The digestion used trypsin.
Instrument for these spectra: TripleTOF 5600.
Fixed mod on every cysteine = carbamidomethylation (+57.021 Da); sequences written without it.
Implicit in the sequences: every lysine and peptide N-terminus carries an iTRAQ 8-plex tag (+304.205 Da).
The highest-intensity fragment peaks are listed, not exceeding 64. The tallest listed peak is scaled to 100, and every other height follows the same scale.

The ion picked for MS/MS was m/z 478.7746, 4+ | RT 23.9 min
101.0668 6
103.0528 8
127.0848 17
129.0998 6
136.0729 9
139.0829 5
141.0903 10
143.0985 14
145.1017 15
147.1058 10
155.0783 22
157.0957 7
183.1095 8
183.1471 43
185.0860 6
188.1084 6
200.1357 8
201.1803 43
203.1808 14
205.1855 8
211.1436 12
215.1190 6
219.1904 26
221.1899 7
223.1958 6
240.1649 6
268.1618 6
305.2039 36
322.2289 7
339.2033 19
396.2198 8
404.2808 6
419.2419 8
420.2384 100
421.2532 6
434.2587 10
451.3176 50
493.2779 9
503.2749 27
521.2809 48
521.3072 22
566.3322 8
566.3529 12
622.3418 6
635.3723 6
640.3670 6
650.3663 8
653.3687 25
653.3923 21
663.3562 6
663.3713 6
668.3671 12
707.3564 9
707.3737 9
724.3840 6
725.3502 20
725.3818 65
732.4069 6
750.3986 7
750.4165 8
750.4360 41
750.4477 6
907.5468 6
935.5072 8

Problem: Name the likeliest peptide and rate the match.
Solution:
1) DTFGPIQVPSDK: 99%

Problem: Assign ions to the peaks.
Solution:
451.3176: y1
566.3529: y2
653.3687: y3
750.4360: y4
420.2384: b1
521.2809: b2
668.3671: b3
725.3818: b4
935.5072: b6
635.3723: y3-H2O
732.4069: y4-H2O
503.2749: b2-H2O
707.3737: b4-H2O
640.3670: a3
183.1471: PI-CO internal
211.1436: PI internal
339.2033: PIQ internal

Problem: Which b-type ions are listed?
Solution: b1, b2, b3, b4 and b6.

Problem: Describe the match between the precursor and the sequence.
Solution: Since the calculated m/z is 478.7714, the error works out to +6.8 ppm.

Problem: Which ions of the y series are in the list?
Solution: y1, y2, y3 and y4.